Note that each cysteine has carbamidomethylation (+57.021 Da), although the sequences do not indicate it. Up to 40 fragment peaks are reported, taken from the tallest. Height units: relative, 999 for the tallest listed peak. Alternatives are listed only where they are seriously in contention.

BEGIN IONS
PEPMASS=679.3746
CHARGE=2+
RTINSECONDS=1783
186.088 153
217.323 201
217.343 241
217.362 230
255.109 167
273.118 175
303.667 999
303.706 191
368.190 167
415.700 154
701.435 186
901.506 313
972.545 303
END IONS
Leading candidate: GGASIAAEAGANLKK
Est. probability: 0.90
Mods: none
Formula: C57H100N18O20
Theoretical neutral mass: 1356.7361 Da
Backbone bonds with an ion: 5 of 14
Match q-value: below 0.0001
Source protein: NAD-dependent succinate-semialdehyde dehydrogenase (IGS65_007430, A0AAX1K196)
Species: Streptococcus mutans
Neutral mass: 1356.735 Da
Peak labels:
mz,ion
186.088,b_3
255.109,b_4-H2O
273.118,b_4
368.190,b_5-H2O
701.435,y_7
901.506,y_9
972.545,y_10

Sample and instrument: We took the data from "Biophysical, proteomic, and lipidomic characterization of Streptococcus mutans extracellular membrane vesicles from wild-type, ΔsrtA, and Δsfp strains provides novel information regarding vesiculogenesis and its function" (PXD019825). Origin (species): Streptococcus mutans serotype C. The sample: material: cytoplasmic membrane; medium: Terleckyj defined medium; genotype: wild type. Enzymatic digestion was performed using trypsin. Spectra were acquired on Q Exactive HF.